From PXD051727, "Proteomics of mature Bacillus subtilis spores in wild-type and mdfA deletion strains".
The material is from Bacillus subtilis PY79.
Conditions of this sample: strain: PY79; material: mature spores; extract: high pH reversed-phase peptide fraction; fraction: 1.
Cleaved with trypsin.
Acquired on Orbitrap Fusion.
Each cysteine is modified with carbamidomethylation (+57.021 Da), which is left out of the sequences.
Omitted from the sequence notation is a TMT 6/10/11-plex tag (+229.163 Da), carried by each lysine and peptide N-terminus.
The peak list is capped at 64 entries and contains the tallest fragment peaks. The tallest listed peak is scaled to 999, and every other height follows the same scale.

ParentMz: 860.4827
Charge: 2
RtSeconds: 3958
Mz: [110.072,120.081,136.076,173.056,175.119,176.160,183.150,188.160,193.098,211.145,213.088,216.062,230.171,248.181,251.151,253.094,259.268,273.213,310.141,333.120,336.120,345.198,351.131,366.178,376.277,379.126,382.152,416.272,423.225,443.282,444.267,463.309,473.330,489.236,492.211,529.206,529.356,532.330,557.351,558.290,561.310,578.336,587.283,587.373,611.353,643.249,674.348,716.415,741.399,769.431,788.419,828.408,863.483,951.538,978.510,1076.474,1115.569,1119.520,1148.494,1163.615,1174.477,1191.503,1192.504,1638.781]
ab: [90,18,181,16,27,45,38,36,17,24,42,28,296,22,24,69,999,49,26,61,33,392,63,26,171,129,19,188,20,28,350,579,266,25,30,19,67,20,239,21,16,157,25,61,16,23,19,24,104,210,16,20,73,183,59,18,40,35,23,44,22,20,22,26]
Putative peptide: DVLPDPIYN[Deamidated]SK, secure, 99%
PTMs: deamidation on N9; Formula: C73[13C]8H128N14[15N]2O24; Bonds covered: 8 of 10; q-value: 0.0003; Species: Bacillus subtilis; Neutral mass: 1718.951 Da; Residues the ladder does not order: P4-D5, P6-I7
Peaks accounted for:
136.076: Y immonium
183.150: internal LP-CO
211.145: internal LP
213.088: internal PD
230.171: whole tag
310.141: internal PDP
345.198: b1
376.277: y1
416.272: a2
423.225: internal LPDP
444.267: b2
463.309: y2
489.236: internal DPIY
529.356: a3
557.351: b3
561.310: y3-NH3
578.336: y3
741.399: y4
769.431: b5
951.538: y6
1163.615: y8